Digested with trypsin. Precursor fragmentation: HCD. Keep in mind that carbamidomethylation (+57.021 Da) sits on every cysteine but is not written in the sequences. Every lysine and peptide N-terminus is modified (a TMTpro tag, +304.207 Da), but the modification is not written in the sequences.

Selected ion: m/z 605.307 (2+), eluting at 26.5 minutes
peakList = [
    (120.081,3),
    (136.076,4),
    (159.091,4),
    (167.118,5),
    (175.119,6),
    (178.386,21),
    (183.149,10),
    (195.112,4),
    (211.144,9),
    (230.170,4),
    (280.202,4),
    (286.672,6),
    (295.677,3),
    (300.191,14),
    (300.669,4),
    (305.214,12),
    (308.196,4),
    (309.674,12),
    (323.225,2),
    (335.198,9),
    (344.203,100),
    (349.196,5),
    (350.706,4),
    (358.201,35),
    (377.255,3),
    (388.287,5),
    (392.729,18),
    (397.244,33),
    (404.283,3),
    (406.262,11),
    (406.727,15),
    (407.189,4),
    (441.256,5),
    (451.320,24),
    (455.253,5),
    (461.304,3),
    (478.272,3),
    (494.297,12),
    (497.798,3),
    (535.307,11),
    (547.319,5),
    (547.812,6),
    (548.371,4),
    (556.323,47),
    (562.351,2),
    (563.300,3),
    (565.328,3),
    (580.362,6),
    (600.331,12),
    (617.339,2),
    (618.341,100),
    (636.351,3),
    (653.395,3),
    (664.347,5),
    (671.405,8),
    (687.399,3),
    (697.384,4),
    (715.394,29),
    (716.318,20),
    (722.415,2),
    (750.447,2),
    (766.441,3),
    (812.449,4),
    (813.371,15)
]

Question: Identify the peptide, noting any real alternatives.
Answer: {"TET(ph)PPPLA": "99%"}

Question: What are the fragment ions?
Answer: 167.118 -> int PP-CO; 183.149 -> int PL-CO; 195.112 -> int PP; 211.144 -> int PL; 300.191 -> y_3; 305.214 -> intact tag; 308.196 -> int PPL; 397.244 -> y_4; 406.262 -> b_1; 494.297 -> y_5; 535.307 -> b_2; 556.323 -> prec-H3PO4++; 618.341 -> b_3-H3PO4; 715.394 -> b_4-H3PO4; 716.318 -> b_3; 812.449 -> b_5-H3PO4; 813.371 -> b_4

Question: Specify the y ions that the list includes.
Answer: y3, y4 and y5.